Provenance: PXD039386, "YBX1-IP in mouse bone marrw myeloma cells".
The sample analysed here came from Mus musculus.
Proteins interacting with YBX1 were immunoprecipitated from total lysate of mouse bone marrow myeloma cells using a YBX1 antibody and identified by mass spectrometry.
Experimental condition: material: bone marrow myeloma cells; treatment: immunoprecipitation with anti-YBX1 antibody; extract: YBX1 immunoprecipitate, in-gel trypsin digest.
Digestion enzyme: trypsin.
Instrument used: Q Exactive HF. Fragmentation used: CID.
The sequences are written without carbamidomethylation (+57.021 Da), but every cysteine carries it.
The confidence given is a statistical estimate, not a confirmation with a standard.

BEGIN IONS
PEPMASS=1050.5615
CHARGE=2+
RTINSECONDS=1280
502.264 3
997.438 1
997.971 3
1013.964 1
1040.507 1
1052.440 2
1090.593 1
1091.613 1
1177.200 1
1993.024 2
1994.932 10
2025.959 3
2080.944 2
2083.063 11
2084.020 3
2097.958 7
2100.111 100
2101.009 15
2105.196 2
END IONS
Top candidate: SSQGPSKPQLPPPPSIPSGNK (uncertain, 60%); alternatively something unlisted (uncertain, 40%)
Observed mass: 2099.108 Da
Ions assigned:
502.264: y5
1090.593: y11
2100.111: prec